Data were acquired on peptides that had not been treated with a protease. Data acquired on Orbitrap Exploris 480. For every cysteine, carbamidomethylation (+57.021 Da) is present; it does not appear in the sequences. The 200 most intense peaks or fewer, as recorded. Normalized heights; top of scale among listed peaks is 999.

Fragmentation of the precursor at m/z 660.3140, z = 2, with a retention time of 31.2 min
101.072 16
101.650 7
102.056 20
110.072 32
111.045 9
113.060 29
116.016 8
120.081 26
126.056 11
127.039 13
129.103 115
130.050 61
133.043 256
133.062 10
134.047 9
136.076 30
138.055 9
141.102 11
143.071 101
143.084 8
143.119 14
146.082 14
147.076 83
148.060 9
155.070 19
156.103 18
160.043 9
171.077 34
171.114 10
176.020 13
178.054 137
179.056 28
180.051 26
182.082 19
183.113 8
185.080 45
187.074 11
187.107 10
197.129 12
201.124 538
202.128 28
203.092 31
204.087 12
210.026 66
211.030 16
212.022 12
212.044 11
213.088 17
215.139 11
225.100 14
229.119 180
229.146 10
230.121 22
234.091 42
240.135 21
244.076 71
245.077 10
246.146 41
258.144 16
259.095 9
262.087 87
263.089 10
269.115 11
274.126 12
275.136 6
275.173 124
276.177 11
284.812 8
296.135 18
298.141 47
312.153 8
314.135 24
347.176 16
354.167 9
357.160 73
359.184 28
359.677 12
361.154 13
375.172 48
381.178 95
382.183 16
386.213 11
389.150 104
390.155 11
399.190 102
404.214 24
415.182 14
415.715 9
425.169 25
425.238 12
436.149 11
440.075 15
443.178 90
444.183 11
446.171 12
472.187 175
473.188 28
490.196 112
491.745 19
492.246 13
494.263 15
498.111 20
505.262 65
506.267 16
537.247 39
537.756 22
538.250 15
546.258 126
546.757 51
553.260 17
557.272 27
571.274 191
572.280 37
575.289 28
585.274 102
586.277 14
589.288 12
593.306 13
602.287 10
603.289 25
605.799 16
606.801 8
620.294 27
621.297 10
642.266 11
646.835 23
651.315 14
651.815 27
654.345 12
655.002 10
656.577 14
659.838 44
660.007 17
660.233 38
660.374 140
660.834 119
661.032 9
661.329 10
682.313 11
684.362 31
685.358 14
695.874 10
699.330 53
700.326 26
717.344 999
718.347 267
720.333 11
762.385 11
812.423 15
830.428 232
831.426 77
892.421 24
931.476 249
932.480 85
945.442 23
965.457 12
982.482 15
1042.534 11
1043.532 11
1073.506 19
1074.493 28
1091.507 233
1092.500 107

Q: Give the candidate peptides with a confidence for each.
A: DICTLPDTEKQ
Confidence: 99%

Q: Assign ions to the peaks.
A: y6 (717.34), a2 (201.12), y6 13C (718.35), C(cam) immonium (133.04), y8 (931.48), y9 (1091.51), y7 (830.43), internal-PDTEK (571.27), b2 (229.12), b4-H2O (472.19), y9++ (546.26), y2 (275.17), b4 (490.20), b3 (389.15), b5-H2O (585.27), internal-PDTE (443.18), internal-CT (262.09), y8 13C (932.48), y1 (147.08), y7 13C (831.43), internal-ICT-H2O (357.16), internal-CT-H2O (244.08), y4 (505.26), y1-NH3 (130.05), y6-H2O (699.33), y9++ 13C (546.76), internal-ICT (375.17), internal-CT-CO (234.09), y9-H2O++ (537.25), internal-PDTEK 13C (572.28), y9-NH3 (1074.49), a2 13C (202.13), b4-H2O 13C (473.19), a5 (575.29), y5 (620.29), b5 (603.29), internal-PDT (314.14), y3 (404.21), b2 13C (230.12), E immonium (102.06), y9-H2O (1073.51), internal-PD (213.09), Q immonium (101.07), y2-NH3 (258.14), y4 13C (506.27), y7-H2O (812.42), precursor-H2O++ (651.32), b5-H2O 13C (586.28), a3 (361.15), internal-TL-H2O (197.13), internal-TL (215.14), internal-PDTE 13C (444.18), b3 13C (390.16), y2 13C (276.18), internal-CT-H2O 13C (245.08), internal-CT 13C (263.09), y5-H2O (602.29), y5 13C (621.30), y7++ (415.72), C(cam) immonium 13C (134.05)